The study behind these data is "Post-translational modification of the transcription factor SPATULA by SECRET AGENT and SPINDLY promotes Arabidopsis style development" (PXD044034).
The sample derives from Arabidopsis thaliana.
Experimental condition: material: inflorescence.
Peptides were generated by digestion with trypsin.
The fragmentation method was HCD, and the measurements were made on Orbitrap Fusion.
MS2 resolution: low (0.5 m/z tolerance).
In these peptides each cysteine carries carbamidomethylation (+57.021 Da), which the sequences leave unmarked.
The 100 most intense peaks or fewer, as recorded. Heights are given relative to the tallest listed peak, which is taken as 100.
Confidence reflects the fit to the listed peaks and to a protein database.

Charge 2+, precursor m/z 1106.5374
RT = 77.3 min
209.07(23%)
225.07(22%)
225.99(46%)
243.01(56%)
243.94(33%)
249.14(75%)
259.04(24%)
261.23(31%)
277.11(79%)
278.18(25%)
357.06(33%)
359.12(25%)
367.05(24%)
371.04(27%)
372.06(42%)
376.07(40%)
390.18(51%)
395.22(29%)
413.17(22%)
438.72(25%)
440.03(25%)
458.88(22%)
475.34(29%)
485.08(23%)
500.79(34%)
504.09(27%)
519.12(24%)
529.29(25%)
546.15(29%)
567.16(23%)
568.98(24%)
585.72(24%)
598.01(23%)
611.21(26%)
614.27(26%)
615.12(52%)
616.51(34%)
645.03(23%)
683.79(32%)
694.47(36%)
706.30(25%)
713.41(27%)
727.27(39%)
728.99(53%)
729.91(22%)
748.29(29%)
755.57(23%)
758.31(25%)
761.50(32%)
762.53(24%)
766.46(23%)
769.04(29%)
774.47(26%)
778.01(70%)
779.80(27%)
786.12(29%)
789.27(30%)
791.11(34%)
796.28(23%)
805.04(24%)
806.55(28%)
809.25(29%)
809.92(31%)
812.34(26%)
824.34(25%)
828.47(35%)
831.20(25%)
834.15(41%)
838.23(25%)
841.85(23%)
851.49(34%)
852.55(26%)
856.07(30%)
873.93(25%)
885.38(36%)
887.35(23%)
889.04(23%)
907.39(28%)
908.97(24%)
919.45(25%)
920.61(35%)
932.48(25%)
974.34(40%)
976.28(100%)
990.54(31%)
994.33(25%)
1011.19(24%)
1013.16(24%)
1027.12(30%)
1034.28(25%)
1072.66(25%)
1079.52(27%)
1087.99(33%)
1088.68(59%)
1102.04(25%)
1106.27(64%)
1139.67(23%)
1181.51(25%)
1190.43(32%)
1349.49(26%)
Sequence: EFLENYLLTDEGLEAVNKD (99%)
PTMs: none; Molecular formula: C98H150N22O36; Monoisotopic mass: 2211.0583 Da; Share of listed intensity explained: 18%; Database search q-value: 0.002; Source protein: Maltose/maltodextrin-binding periplasmic protein (malE, P0AEX9); Organism: Escherichia coli; Neutral mass: 2211.060 Da; Order not fixed by the main ion series: E1-F2, N5-Y6, T9-D10, E11-E14, N17-D19
Peak assignments: a2+ (249.14) | b2-H2O+ (259.04) | b2+ (277.11) | y3-NH3+ (359.12) | b3-H2O+ (372.06) | y3+ (376.07) | b3+ (390.18) | y4+ (475.34) | b4+ (519.12) | y5-NH3+ (529.29) | y5+ (546.15) | b6+ (796.28) | y9+ (974.34) | y11+ (1190.43) | b11-H2O+ (1349.49)